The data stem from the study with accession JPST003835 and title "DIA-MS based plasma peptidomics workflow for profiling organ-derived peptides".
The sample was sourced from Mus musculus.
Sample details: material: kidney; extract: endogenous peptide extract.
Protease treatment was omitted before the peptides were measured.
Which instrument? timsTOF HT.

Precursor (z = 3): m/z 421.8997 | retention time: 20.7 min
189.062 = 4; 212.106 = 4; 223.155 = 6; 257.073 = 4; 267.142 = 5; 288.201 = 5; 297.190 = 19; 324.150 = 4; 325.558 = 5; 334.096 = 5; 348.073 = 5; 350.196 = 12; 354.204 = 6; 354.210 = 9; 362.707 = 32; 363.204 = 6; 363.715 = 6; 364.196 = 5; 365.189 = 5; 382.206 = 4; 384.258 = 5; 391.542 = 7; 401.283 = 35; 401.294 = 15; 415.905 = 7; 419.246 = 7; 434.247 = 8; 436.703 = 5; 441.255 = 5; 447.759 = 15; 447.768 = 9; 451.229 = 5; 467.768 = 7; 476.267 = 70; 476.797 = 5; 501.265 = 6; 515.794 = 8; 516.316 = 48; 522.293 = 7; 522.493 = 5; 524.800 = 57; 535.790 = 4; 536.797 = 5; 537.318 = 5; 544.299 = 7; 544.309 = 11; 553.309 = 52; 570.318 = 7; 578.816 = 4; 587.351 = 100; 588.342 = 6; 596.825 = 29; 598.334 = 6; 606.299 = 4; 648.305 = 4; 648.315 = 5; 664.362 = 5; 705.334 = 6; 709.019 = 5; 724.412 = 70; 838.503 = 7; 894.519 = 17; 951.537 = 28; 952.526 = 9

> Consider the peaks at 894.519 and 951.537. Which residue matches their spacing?
They sit 57.018 apart, and that matches glycine (G) (residue mass 57.021).

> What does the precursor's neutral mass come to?
First m/z − 1.00728, then × 3: 1262.677 Da.

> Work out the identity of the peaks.
y2 +LR 288.201
y3 +L 401.283
y4 +D 516.316
y5 +A 587.351
y6 +H 724.412
y6^2 362.707
y7^2 +L 419.246
y8 +G 894.519
y8^2 447.759
y9 +G 951.537
y9^2 476.267
y10^2 +P 524.800
y11^2 +G 553.309
y12^2 +S 596.825
y3-NH3 384.258
y5-NH3 570.318
y9-NH3^2 467.768
y10-H2O^2 515.794
y11-H2O^2 544.299

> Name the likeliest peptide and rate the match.
ASGPGGLHADLLR
Confidence: very high, 99%

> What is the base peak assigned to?
The ion y5 accounts for m/z 587.351: the last 5 residues (ADLLR), charge 1+.

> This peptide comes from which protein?
Succinate-semialdehyde dehydrogenase, mitochondrial (Aldh5a1, Q8BWF0), residues 36 to 48.